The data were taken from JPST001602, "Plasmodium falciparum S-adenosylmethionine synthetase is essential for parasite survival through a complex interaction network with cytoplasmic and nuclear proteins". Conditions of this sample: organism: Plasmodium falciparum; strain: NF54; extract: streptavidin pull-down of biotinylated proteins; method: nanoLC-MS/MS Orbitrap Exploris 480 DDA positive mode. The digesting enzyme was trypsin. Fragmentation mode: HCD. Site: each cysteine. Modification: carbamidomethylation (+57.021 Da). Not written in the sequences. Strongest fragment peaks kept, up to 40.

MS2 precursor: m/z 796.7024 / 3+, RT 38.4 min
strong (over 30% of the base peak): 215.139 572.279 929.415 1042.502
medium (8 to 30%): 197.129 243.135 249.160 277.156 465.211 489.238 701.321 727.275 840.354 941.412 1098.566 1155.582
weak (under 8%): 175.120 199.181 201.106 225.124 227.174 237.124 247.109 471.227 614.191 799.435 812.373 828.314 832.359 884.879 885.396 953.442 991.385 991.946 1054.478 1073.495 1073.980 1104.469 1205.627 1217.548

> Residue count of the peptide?
The peptide has 20 residues.

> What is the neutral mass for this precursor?
The neutral mass is 2387.085 Da, from (m/z − 1.00728) × 3.

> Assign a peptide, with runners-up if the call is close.
ELYTLDDMDHLLPMEPGNER
Probability correct: 99%
Could also be: none found

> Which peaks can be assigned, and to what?
mz,ion
175.12,y(1)
572.28,y(5)
701.32,y(6)
832.36,y(7)
929.42,y(8)
465.21,y(8)++
1042.50,y(9)
1155.58,y(10)
884.88,y(15)++
941.41,y(16)++
991.95,y(17)++
1073.50,y(18)++
243.14,b(2)
225.12,b(2)-H2O
489.24,b(4)-H2O
215.14,a(2)
199.18,int LL-CO
227.17,int LL
249.16,int LY-CO
277.16,int LY
471.23,int LPME

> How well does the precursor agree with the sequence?
The mass error is +3.4 ppm, as the calculated m/z is 796.6997.

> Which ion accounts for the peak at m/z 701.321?
Peak m/z 701.321 -> y(6): the last 6 residues (EPGNER), charge 1+.

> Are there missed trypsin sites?
It has none.

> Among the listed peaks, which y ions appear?
y1, y5, y6, y7, y8, y9, y10, y15, y16, y17 and y18.